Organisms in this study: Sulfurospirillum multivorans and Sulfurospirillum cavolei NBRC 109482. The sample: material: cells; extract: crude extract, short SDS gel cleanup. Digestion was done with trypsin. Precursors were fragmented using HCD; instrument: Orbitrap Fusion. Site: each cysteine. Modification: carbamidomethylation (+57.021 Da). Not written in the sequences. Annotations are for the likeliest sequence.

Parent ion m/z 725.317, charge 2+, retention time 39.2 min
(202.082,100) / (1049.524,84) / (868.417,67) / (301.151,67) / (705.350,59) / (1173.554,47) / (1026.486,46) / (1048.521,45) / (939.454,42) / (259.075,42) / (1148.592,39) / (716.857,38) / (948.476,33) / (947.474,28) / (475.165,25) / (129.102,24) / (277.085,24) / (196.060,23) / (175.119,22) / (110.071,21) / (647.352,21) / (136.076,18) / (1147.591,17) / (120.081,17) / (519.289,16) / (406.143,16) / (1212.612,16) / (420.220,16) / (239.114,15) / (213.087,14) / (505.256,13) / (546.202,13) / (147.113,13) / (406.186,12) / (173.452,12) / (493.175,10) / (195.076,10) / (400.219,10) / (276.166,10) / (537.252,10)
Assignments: y1+ 175.12, y4+ 420.22, y5+ 519.29, y7+ 705.35, y8+ 868.42, y9+ 939.45, y10+ 1026.49, y11+ 1173.55, b2+ 277.09, b2-CH4SO+ 213.09, b2-H2O+ 259.08, b3-H2O+ 406.14, b4-H2O+ 493.18, imm F 120.08, imm Y 136.08
Proposed peptides:
- EM[Oxidation]FSAYGEVSSAR | 99%
Elemental formula: C61H92N16O23S | Calculated mass: 1448.6242 Da | Bonds covered: 8 of 12 | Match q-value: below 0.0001
Probable second peptide in the scan: SNVVTGNATVVACR [z=2] - b2+ 202.08, b3+ 301.15, b4+ 400.22, y3+ 406.19, y4+ 505.26, y9+ 947.47, y10+ 1048.52, y11+ 1147.59